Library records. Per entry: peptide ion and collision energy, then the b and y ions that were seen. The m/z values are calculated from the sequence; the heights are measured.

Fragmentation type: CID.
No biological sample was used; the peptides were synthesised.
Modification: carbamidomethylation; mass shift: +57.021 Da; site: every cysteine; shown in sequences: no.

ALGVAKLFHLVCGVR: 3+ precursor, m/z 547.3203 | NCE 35
{185.128, 0.05} "b2"
{242.150, 0.04} "b3"
{246.123, 0.02} "y4++"
{331.209, 0.02} "y3"
{341.218, 0.03} "b4"
{352.200, 0.01} "y6++"
{400.755, 0.01} "b8++"
{412.255, 0.02} "b5"
{420.729, 0.04} "y7++"
{469.285, 0.19} "b9++"
{491.239, 0.17} "y4"
{494.263, 0.03} "y8++"
{525.827, 0.12} "b10++"
{540.350, 0.07} "b6"
{575.361, 0.04} "b11++"
{590.308, 0.18} "y5"
{614.853, 0.10} "y10++"
{650.371, 0.30} "y11++"
{653.434, 0.02} "b7"
{655.376, 0.02} "b12++"
{683.887, 0.02} "b13++"
{699.906, 0.26} "y12++"
{703.392, 0.13} "y6"
{728.416, 1.00} "y13++"
{784.958, 0.01} "y14++"
{800.503, 0.03} "b8"
{840.451, 0.03} "y7"
{937.562, 0.03} "b9"

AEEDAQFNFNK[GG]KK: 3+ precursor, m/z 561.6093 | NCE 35
{201.087, 0.06} "b2"
{330.130, 0.01} "b3"
{445.157, 0.01} "b4"
{446.754, 0.01} "y6++"
{520.288, 0.03} "y7++"
{584.317, 0.05} "y8++"
{619.836, 0.05} "y9++"
{677.349, 0.12} "y10++"
{741.870, 1.00} "y11++"
{806.392, 0.02} "y12++"

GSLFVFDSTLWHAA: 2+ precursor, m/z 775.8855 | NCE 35
{258.145, 0.05} "b3"
{298.151, 0.36} "y3"
{405.213, 0.12} "b4"
{484.230, 0.76} "y4"
{504.282, 0.40} "b5"
{524.248, 0.02} "y9++"
{597.314, 0.67} "y5"
{647.317, 0.21} "y11++"
{651.350, 0.31} "b6"
{695.843, 1.00} "b12++"
{698.362, 0.26} "y6"
{703.859, 0.40} "y12++"
{731.362, 0.36} "b13++"
{747.375, 0.19} "y13++"
{766.377, 0.12} "b7"
{785.394, 0.21} "y7"
{853.409, 0.10} "b8"
{900.421, 0.29} "y8"
{954.457, 0.14} "b9"
{1047.489, 0.76} "y9"
{1067.541, 0.17} "b10"
{1146.558, 0.24} "y10"
{1253.620, 0.21} "b11"
{1293.626, 0.02} "y11"